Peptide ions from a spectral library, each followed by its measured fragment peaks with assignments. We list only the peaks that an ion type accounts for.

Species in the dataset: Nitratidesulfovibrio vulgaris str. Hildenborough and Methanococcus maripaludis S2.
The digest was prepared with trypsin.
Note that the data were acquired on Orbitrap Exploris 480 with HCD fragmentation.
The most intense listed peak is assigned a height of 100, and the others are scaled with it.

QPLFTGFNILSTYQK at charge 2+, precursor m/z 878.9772
101.071 10 a(1)
120.081 42 immonium F
129.103 36 y(1)-H2O
136.076 30 immonium Y
147.113 9 y(1)
208.109 11 b(2)-H2O
249.125 7 internal FT
257.162 7 y(2)-H2O
258.146 11 y(2)-NH3
275.172 11 y(2)
322.179 10 b(3)-NH3
339.205 11 b(3)
438.237 13 y(3)
469.248 10 b(4)-NH3
539.285 14 y(4)
570.294 16 b(5)-NH3
626.318 39 y(5)
627.330 6 y(11)-H2O++
739.402 28 y(6)
852.490 11 y(7)
869.967 100 precursor-H2O++
887.454 8 b(8)-H2O
966.529 19 y(8)
1000.532 15 b(9)-H2O
1001.515 14 b(9)-NH3
1113.612 20 y(9)
1170.619 43 y(10)
1200.663 7 b(11)-H2O
1271.667 43 y(11)
1301.703 7 b(12)-H2O
1418.746 12 y(12)
1464.748 6 b(13)-H2O
1531.815 10 y(13)
Chance of being right: 0.99

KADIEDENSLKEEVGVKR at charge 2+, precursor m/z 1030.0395
175.119 28 y(1)
297.156 3 b(3)-H2O
303.215 9 y(2)
315.168 11 b(3)
400.258 5 a(4)
428.249 9 b(4)
459.305 18 y(4)
529.302 4 a(5)
557.294 12 b(5)
558.378 15 y(5)
672.322 30 b(6)
687.418 14 y(6)
694.383 3 y(12)++
751.893 3 y(13)++
801.366 10 b(7)
816.457 20 y(7)
872.960 31 y(15)++
915.404 8 b(8)
921.961 4 y(16)-NH3++
930.472 29 y(16)++
944.555 18 y(8)
957.476 3 y(17)-NH3++
965.989 25 y(17)++
1002.448 5 b(9)
1021.039 52 precursor-H2O++
1021.529 100 precursor-NH3++
1057.646 10 y(9)
1115.513 10 b(10)
1144.670 13 y(10)
1243.624 8 b(11)
1258.712 18 y(11)
1354.655 3 b(12)-H2O
1369.749 3 y(12)-H2O
1372.671 6 b(12)
1387.755 26 y(12)
1484.748 2 y(13)-H2O
1501.687 8 b(13)
1502.778 18 y(13)
1600.764 7 b(14)
1631.824 12 y(14)
1744.920 4 y(15)
1756.876 4 b(16)
1884.957 8 b(17)
Chance of being right: 0.99

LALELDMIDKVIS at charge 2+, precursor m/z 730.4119
106.051 7 y(1)
157.134 30 a(2)
185.129 69 b(2)
215.139 13 internal LE-CO
219.135 37 y(2)
243.135 30 internal LE
244.130 29 internal DK
298.214 28 b(3)
314.173 16 internal ALE
343.199 7 internal DKV
356.221 7 internal LEL
357.216 10 internal IDK
360.159 12 internal LDM
399.261 10 a(4)
427.257 41 b(4)
446.302 9 y(4)
456.286 13 internal IDKV
475.188 7 internal DMID
488.255 6 internal MIDK
489.205 7 internal ELDM
540.340 11 b(5)
561.325 15 y(5)
571.816 6 b(10)++
655.371 20 b(6)
786.411 48 b(7)
899.494 36 b(8)
920.477 14 y(8)
1014.522 36 b(9)
1033.570 14 y(9)
1142.617 38 b(10)
1162.612 15 y(10)
1223.670 16 b(11)-H2O
1241.687 100 b(11)
Chance of being right: 0.99

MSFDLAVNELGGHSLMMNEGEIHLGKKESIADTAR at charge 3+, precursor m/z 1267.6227
120.081 19 immonium F
175.120 17 y(1)
347.205 100 y(3)
350.135 21 internal SFD
481.178 62 b(4)
566.270 25 a(5)
594.263 22 b(5)
647.290 20 b(6)-H2O
665.298 39 b(6)
713.391 41 y(13)++
733.385 30 y(7)
764.371 19 b(7)
769.940 23 y(14)++
770.435 36 y(14)++ M+1
862.432 20 y(8)
862.976 21 y(16)++
990.523 38 y(9)
1007.462 20 b(9)
1050.040 18 y(19)++
1050.535 25 y(19)++ M+1
1175.638 64 y(11)
1261.947 27 precursor-NH3+++
1288.729 25 y(12)
1341.182 25 y(25)++
1519.241 26 y(28)++
1569.285 45 b(29)-H2O++
Chance of being right: 0.99

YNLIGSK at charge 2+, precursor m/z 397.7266
129.103 9 y(1)-H2O
130.087 4 y(1)-NH3
136.076 100 immonium Y
147.113 11 y(1)
199.182 4 internal LI-CO
200.140 3 internal NL-CO
216.136 3 y(2)-H2O
227.177 2 internal LI
228.135 5 internal NL
234.146 8 y(2)
240.135 2 internal IGS-H2O
250.120 5 a(2)
258.146 2 internal IGS
261.088 8 b(2)-NH3
273.157 4 y(3)-H2O
278.115 25 b(2)
291.167 40 y(3)
341.220 2 internal NLI
374.172 2 b(3)-NH3
386.243 1 y(4)-H2O
389.210 2 precursor-NH3++
391.200 5 b(3)
404.252 28 y(4)
517.336 38 y(5)
613.367 1 y(6)-H2O
614.354 20 y(6)-NH3
631.380 42 y(6)
Chance of being right: 0.99